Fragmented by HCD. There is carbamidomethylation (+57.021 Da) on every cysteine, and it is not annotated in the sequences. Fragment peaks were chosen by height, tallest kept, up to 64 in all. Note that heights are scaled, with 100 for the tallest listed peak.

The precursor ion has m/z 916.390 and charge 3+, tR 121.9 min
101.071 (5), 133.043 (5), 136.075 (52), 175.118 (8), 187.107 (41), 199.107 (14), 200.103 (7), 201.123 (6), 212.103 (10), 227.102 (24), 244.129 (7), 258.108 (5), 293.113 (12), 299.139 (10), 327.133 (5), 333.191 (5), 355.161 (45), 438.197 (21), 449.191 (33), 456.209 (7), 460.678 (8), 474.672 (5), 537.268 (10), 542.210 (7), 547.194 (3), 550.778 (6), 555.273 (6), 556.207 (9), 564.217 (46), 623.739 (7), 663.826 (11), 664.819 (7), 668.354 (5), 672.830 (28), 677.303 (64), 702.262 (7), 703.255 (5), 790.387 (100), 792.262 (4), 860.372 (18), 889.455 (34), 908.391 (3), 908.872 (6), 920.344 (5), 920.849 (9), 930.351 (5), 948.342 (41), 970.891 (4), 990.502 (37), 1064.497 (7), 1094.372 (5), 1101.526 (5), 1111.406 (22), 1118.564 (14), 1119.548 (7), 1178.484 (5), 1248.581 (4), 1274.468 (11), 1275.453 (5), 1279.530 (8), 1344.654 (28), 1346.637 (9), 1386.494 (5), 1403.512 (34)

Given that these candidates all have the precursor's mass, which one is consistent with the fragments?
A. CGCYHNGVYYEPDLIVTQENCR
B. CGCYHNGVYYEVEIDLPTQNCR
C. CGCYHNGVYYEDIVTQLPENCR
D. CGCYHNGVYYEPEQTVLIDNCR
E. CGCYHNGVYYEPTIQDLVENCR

Final answer: D, CGCYHNGVYYEPEQTVLIDNCR. In terms of matched b and y ions, the counts are 12 for A, 12 for B, 12 for C, 17 for D and 14 for E.

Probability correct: 99%
Labelled peaks:
- 101.071: imm. Q
- 133.043: a1
- 136.075: imm. Y
- 175.118: y1
- 199.107: internal-EP-CO
- 201.123: internal-TV
- 227.102: internal-EP
- 258.108: internal-EQ
- 293.113: internal-YE
- 299.139: internal-YY-CO
- 327.133: internal-YY
- 355.161: internal-PEQ
- 449.191: y3
- 456.209: internal-PEQT
- 474.672: b8(2+)
- 547.194: y4-NH3
- 550.778: y9-H2O(2+)
- 555.273: internal-PEQTV
- 556.207: b9(2+)
- 564.217: y4
- 663.826: y11-H2O(2+)
- 672.830: y11(2+)
- 677.303: y5
- 702.262: b11(2+)
- 790.387: y6
- 889.455: y7
- 920.344: a8
- 920.849: b15-H2O(2+)
- 948.342: b8
- 990.502: y8
- 1094.372: b9-NH3
- 1101.526: y9-NH3
- 1111.406: b9
- 1118.564: y9
- 1274.468: b10
- 1344.654: y11
- 1386.494: b11-NH3
- 1403.512: b11